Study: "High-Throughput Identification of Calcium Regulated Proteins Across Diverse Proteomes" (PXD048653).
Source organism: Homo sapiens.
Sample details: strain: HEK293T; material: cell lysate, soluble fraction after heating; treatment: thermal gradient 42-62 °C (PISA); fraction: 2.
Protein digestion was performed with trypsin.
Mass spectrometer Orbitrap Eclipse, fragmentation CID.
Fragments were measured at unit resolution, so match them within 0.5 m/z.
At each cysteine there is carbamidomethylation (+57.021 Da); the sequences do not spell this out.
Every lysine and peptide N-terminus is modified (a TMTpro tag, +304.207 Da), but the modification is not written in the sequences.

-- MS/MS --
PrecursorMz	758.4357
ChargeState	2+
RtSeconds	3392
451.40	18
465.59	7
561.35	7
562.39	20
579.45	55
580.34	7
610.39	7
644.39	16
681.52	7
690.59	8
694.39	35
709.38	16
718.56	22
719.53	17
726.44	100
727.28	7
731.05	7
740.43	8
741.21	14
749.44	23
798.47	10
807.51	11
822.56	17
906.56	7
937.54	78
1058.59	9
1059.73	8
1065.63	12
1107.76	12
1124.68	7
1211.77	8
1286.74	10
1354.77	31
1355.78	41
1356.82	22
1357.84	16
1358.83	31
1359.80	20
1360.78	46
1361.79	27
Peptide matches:
  SW(diox)VIDQK (confidence 90%)
PTMs: dioxidation on W2
Share of listed intensity explained: 40%
From protein: Obg-like ATPase 1 (OLA1, Q9NTK5)
Assignments: 451.40 = y(1), 561.35 = y(2)-H2O, 562.39 = y(2)-NH3, 579.45 = y(2), 580.34 = y(2) M+1, 610.39 = b(2), 681.52 = a(3), 694.39 = y(3), 709.38 = b(3), 749.44 = p-H2O++, 807.51 = y(4), 822.56 = b(4), 906.56 = y(5), 937.54 = b(5), 1065.63 = b(6), 1124.68 = y(6)